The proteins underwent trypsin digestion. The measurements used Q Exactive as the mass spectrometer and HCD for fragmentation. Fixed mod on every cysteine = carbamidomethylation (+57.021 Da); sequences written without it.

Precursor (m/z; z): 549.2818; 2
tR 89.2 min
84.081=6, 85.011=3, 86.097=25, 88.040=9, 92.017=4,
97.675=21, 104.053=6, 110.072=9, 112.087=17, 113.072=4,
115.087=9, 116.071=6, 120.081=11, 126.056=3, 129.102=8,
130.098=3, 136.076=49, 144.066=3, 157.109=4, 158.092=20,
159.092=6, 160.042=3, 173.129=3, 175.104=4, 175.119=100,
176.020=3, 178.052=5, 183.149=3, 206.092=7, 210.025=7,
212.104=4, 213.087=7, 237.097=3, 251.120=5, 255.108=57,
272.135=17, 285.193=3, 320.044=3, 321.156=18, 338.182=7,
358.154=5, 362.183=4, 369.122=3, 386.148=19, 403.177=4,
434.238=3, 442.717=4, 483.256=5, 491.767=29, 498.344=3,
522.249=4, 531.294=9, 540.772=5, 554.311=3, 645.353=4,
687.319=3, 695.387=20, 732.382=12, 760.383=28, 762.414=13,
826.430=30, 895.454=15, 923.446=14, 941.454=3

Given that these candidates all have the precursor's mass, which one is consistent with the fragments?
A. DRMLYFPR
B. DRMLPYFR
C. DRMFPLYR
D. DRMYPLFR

DRMFPLYR, candidate C.

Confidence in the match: 99%
Peak identities: {"Imm-L/I": 86.097, "a_1": 88.040, "Imm-M": 104.053, "Imm-R-NH3": 112.087, "Imm-F": 120.081, "Imm-Y": 136.076, "y_1-H2O": 157.109, "y_1-NH3": 158.092, "y_1": 175.119, "b_2-NH3": 255.108, "b_2": 272.135, "y_2-NH3": 321.156, "y_2": 338.182, "b_3-NH3": 386.148, "b_3": 403.177, "y_3-NH3": 434.238, "y_7-NH3(2+)": 483.256, "y_7(2+)": 491.767, "y_4-NH3": 531.294, "precursor-NH3(2+)": 540.772, "y_5": 695.387, "a_6": 732.382, "b_6": 760.383, "y_6": 826.430, "a_7": 895.454, "b_7": 923.446}